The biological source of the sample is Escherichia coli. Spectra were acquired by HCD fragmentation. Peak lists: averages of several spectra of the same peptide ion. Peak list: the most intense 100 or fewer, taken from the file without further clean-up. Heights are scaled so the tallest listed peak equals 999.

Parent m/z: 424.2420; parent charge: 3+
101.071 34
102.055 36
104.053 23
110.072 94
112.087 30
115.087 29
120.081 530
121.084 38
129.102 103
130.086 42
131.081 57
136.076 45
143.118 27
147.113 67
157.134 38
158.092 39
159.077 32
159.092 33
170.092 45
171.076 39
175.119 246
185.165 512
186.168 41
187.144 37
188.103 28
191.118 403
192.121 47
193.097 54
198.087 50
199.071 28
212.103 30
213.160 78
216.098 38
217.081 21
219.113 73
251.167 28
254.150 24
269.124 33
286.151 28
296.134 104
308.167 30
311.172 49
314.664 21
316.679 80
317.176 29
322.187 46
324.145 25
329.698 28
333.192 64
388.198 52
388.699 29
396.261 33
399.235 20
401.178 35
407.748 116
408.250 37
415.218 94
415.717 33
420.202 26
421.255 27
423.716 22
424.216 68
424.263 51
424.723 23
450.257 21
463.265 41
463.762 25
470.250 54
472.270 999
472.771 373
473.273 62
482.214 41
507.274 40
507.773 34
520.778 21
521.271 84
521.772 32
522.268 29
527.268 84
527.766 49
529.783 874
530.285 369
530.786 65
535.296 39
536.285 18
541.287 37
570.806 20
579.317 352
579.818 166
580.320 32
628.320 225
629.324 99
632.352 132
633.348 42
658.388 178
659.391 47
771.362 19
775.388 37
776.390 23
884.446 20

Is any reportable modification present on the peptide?
Yes. Modification(s): deamidation on N3.

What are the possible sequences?
LVN(+0.98)ERPATTLR
How sure: very high

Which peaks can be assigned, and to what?
y1 at 175.12, y6 at 658.39, y6(2+) at 329.70, y7(2+) at 407.75, y8(2+) at 472.27, y9(2+) at 529.78, y10(2+) at 579.32, b2 at 213.16, y1-NH3 at 158.09, y7-NH3(2+) at 399.24, y8-H2O(2+) at 463.27, y9-H2O(2+) at 520.78, y9-NH3(2+) at 521.27, y10-NH3(2+) at 570.81, a2 at 185.17, internal-ER at 286.15, internal-N(+0.98)ER at 401.18, E immonium at 102.06, R-NH3 immonium at 112.09, a2 13C at 186.17, y7(2+) 13C at 408.25, y8-H2O(2+) 13C at 463.76, y8(2+) 13C at 472.77, y8(2+) 13C2 at 473.27, y9-NH3(2+) 13C at 521.77, y9-NH3(2+) 13C2 at 522.27, y9(2+) 13C at 530.29, y9(2+) 13C2 at 530.79, y10(2+) 13C at 579.82, y10(2+) 13C2 at 580.32, y6 13C at 659.39